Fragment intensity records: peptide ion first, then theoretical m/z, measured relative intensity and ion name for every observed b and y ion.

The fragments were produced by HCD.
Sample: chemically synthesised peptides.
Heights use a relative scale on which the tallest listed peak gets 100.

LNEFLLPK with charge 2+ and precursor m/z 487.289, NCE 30
- 147.113 | 19 [y1]
- 228.134 | 26 [b2]
- 244.166 | 100 [y2]
- 357.177 | 7 [b3]
- 357.250 | 37 [y3]
- 470.334 | 15 [y4]
- 504.245 | 17 [b4]
- 617.329 | 9 [b5]
- 617.402 | 15 [y5]
- 730.413 | 11 [b6]
- 746.445 | 42 [y6]
- 860.488 | 46 [y7]

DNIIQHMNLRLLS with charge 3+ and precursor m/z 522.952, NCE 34
- 106.050 | 30 [y1]
- 110.071 | 15 [Imm-H]
- 219.134 | 9 [y2]
- 230.077 | 100 [b2]
- 343.161 | 14 [b3]
- 488.319 | 11 [y4]
- 492.276 | 75 [y8^2]
- 556.306 | 29 [y9^2]
- 601.403 | 10 [y5]
- 612.848 | 76 [y10^2]
- 669.390 | 49 [y11^2]
- 715.446 | 25 [y6]
- 846.487 | 39 [y7]
- 983.545 | 26 [y8]
- 1111.604 | 4 [y9]

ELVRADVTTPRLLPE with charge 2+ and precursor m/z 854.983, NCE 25
- 148.060 | 14 [y1]
- 243.134 | 11 [b2]
- 245.113 | 54 [y2]
- 358.197 | 8 [y3]
- 498.303 | 14 [b4]
- 619.846 | 22 [b11^2]
- 676.388 | 11 [b12^2]
- 684.367 | 100 [b6]
- 724.435 | 19 [y6]
- 732.930 | 76 [b13^2]
- 781.457 | 19 [b14^2]
- 790.462 | 92 [y14^2]
- 825.483 | 8 [y7]
- 884.484 | 8 [b8]
- 926.531 | 14 [y8]
- 985.531 | 19 [b9]
- 1025.599 | 70 [y9]
- 1140.626 | 11 [y10]
- 1211.663 | 8 [y11]

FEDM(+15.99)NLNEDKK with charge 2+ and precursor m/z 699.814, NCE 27
- 147.113 | 22 [y1]
- 275.208 | 57 [y2]
- 277.118 | 42 [b2]
- 390.235 | 17 [y3]
- 392.145 | 22 [b3]
- 504.245 | 22 [y8^2]
- 519.277 | 13 [y4]
- 539.181 | 8 [b4]
- 561.758 | 100 [y9^2]
- 626.280 | 38 [y10^2]
- 633.320 | 32 [y5]
- 653.224 | 8 [b5]
- 746.404 | 17 [y6]
- 766.308 | 14 [b6]
- 860.447 | 26 [y7]
- 880.351 | 5 [b7]
- 1007.483 | 20 [y8]
- 1009.393 | 7 [b8]
- 1122.510 | 51 [y9]
- 1124.420 | 23 [b9]
- 1251.552 | 2 [y10]
- 1252.515 | 5 [b10]

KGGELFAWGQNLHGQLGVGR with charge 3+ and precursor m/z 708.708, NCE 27
- 175.119 | 14 [y1]
- 186.124 | 4 [b2]
- 232.140 | 8 [y2]
- 331.209 | 2 [y3]
- 372.188 | 8 [b4]
- 388.230 | 14 [y4]
- 412.230 | 32 [y8^2]
- 468.772 | 7 [y9^2]
- 473.743 | 2 [b9^2]
- 485.272 | 11 [b5]
- 501.314 | 11 [y5]
- 525.794 | 8 [y10^2]
- 537.772 | 2 [b10^2]
- 589.823 | 5 [y11^2]
- 594.793 | 7 [b11^2]
- 618.334 | 25 [y12^2]
- 629.373 | 8 [y6]
- 632.340 | 11 [b6]
- 651.336 | 7 [b12^2]
- 686.394 | 72 [y7]
- 703.377 | 100 [b7]
- 711.373 | 28 [y13^2]
- 719.865 | 15 [b13^2]
- 746.892 | 22 [y14^2]
- 748.376 | 5 [b14^2]
- 812.405 | 11 [b15^2]
- 820.426 | 24 [y15^2]
- 823.453 | 42 [y8]
- 868.947 | 5 [b16^2]
- 876.968 | 9 [y16^2]
- 889.457 | 12 [b8]
- 897.458 | 2 [b17^2]
- 936.537 | 6 [y9]
- 941.490 | 4 [y17^2]
- 946.478 | 5 [b9]
- 946.992 | 2 [b18^2]
- 970.000 | 6 [y18^2]
- 975.503 | 1 [b19^2]
- 998.511 | 24 [y19^2]
- 1050.580 | 5 [y10]
- 1074.537 | 5 [b10]
- 1188.580 | 6 [b11]
- 1235.660 | 5 [y12]
- 1301.664 | 5 [b12]

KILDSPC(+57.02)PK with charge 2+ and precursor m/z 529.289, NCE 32
- 147.113 | 3 [y1]
- 242.186 | 9 [b2]
- 244.166 | 23 [y2]
- 355.270 | 4 [b3]
- 404.196 | 4 [y3]
- 470.297 | 5 [b4]
- 501.249 | 19 [y4]
- 557.329 | 3 [b5]
- 588.281 | 36 [y5]
- 703.308 | 27 [y6]
- 814.413 | 7 [b7]
- 816.392 | 100 [y7]
- 911.466 | 1 [b8]
- 929.476 | 42 [y8]

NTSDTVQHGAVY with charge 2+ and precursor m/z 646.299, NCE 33
- 182.081 | 63 [y1]
- 216.098 | 100 [b2]
- 281.150 | 33 [y2]
- 303.130 | 4 [b3]
- 418.157 | 4 [b4]
- 470.710 | 5 [b9^2]
- 506.228 | 4 [b10^2]
- 519.205 | 5 [b5]
- 546.267 | 54 [y5]
- 555.762 | 1 [b11^2]
- 618.273 | 3 [b6]
- 674.326 | 13 [y6]
- 746.332 | 2 [b7]
- 773.394 | 12 [y7]
- 874.442 | 23 [y8]
- 883.390 | 5 [b8]
- 940.412 | 11 [b9]
- 989.469 | 24 [y9]
- 1011.449 | 38 [b10]
- 1076.501 | 61 [y10]
- 1110.517 | 8 [b11]
- 1177.548 | 3 [y11]

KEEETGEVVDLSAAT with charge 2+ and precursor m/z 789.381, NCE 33
- 120.066 | 24 [y1]
- 191.103 | 27 [y2]
- 258.145 | 7 [b2]
- 262.140 | 1 [y3]
- 349.172 | 2 [y4]
- 387.187 | 21 [b3]
- 402.175 | 6 [b7^2]
- 451.709 | 16 [b8^2]
- 501.243 | 12 [b9^2]
- 516.230 | 14 [b4]
- 558.756 | 18 [b10^2]
- 615.298 | 7 [b11^2]
- 617.278 | 12 [b5]
- 658.814 | 7 [b12^2]
- 674.299 | 8 [b6]
- 694.333 | 2 [b13^2]
- 803.342 | 72 [b7]
- 902.410 | 100 [b8]
- 1001.479 | 50 [b9]
- 1116.505 | 81 [b10]
- 1229.590 | 10 [b11]
- 1316.622 | 4 [b12]
- 1387.659 | 3 [b13]

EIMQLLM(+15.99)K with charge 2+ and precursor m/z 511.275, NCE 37
- 147.113 | 41 [y1]
- 243.134 | 32 [b2]
- 294.148 | 100 [y2]
- 390.211 | 4 [y6^2]
- 407.232 | 55 [y3]
- 520.316 | 56 [y4]
- 648.375 | 23 [y5]
- 779.415 | 34 [y6]

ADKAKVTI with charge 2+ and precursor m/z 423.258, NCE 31
- 132.102 | 84 [y1]
- 187.071 | 26 [b2]
- 233.150 | 100 [y2]
- 315.166 | 18 [b3]
- 330.226 | 52 [y6^2]
- 357.711 | 29 [b7^2]
- 386.203 | 51 [b4]
- 387.740 | 46 [y7^2]
- 460.313 | 16 [y4]
- 514.298 | 25 [b5]
- 531.350 | 61 [y5]
- 613.367 | 48 [b6]
- 659.445 | 35 [y6]
- 714.414 | 19 [b7]

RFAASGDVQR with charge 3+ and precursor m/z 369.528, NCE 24
- 175.119 | 19 [y1]
- 201.627 | 12 [y3^2]
- 223.629 | 1 [b4^2]
- 259.140 | 4 [y4^2]
- 267.145 | 3 [b5^2]
- 287.651 | 3 [y5^2]
- 303.178 | 78 [y2]
- 304.177 | 19 [b2]
- 331.167 | 8 [y6^2]
- 375.214 | 72 [b3]
- 402.246 | 75 [y3]
- 446.251 | 100 [b4]
- 517.273 | 54 [y4]
- 533.283 | 22 [b5]
- 574.294 | 65 [y5]
- 590.305 | 19 [b6]
- 661.326 | 30 [y6]
- 705.331 | 41 [b7]
- 732.363 | 2 [y7]

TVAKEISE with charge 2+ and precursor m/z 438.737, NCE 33
- 148.060 | 54 [y1]
- 201.123 | 83 [b2]
- 235.092 | 60 [y2]
- 272.160 | 4 [b3]
- 348.177 | 4 [y3]
- 388.213 | 2 [y7^2]
- 400.255 | 3 [b4]
- 477.219 | 9 [y4]
- 529.298 | 42 [b5]
- 605.314 | 20 [y5]
- 642.382 | 9 [b6]
- 676.351 | 100 [y6]
- 729.414 | 4 [b7]
- 775.420 | 6 [y7]

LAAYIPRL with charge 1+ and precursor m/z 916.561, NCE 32
- 185.128 | 3 [b2]
- 256.166 | 22 [b3]
- 385.256 | 23 [y3]
- 419.229 | 26 [b4]
- 498.340 | 5 [y4]
- 532.313 | 8 [b5]
- 785.467 | 7 [b7]
- 803.477 | 100 [y7]

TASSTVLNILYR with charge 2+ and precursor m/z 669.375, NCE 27
- 173.092 | 50 [b2]
- 175.119 | 10 [y1]
- 260.124 | 16 [b3]
- 338.182 | 26 [y2]
- 347.156 | 2 [b4]
- 448.204 | 5 [b5]
- 451.266 | 22 [y3]
- 496.300 | 1 [y8^2]
- 547.272 | 5 [b6]
- 564.350 | 13 [y4]
- 583.332 | 3 [y10^2]
- 660.356 | 16 [b7]
- 678.393 | 50 [y5]
- 774.399 | 2 [b8]
- 791.477 | 100 [y6]
- 887.483 | 3 [b9]
- 890.546 | 48 [y7]
- 991.594 | 34 [y8]
- 1078.625 | 28 [y9]
- 1165.658 | 58 [y10]
- 1236.695 | 1 [y11]